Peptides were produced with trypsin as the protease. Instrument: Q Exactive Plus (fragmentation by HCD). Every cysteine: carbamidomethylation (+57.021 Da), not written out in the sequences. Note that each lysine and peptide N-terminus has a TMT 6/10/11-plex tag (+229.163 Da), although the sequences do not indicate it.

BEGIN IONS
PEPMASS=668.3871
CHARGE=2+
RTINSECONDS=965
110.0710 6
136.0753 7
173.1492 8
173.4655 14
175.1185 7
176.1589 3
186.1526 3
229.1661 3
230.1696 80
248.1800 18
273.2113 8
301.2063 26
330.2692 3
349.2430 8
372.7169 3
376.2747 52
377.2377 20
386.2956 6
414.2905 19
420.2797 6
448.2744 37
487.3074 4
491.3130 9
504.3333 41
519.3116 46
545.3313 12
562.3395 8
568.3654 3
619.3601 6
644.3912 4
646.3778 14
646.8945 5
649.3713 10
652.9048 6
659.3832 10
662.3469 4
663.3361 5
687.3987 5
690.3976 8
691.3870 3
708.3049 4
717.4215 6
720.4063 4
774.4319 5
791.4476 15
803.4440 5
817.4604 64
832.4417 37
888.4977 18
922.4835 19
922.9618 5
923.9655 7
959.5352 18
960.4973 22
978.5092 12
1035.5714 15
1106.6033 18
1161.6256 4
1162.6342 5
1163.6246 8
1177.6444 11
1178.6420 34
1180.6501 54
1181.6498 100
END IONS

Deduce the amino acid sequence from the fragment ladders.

The precursor ion at m/z 668.3871 carries charge 2+, so its neutral mass is 1334.760 Da.

y-ion ladder, read starting at the C-terminus, from H2O plus a proton (19.018):
y1 376.2747: +357.2569 = K(+229.16)
y2 504.3333: +128.0586 = Q
y3 619.3601: +115.0268 = D
y4 690.3976: +71.0375 = A
y5 791.4476: +101.0500 = T
y6 922.4835: +131.0359 = M
y7 1035.5714: +113.0879 = L/I
Remainder from the last y ion to MH+: 300.20 = A with the terminal +229.16

The b series is read from the N-terminus and starts from a proton (1.007):
b1 301.2063: +300.1990 = A with the terminal +229.16
b2 414.2905: +113.0842 = L/I
b3 545.3313: +131.0408 = M
b4 646.3778: +101.0465 = T
b5 717.4215: +71.0437 = A
b6 832.4417: +115.0202 = D
b7 960.4973: +128.0556 = Q
The gap from the last b ion to the whole peptide (MH+, less water) is 357.26, which corresponds to K(+229.16)

This spectrum was matched to ALMTADQK, which has a computed mass of 1334.763 Da. Caveat: nothing in these steps tells L from I.

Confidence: 0.99
Identified fragments: 230.17 is cleaved tag, 376.27 is y1, 504.33 is y2, 832.44 is b6, 301.21 is b1, 960.50 is b7, 922.48 is y6, 414.29 is b2, 791.45 is y5, 1035.57 is y7, 646.38 is b4, 545.33 is b3, 659.38 is precursor-H2O²⁺, 690.40 is y4, 273.21 is a1, 717.42 is b5, 619.36 is y3, 386.30 is a2, 487.31 is y2-NH3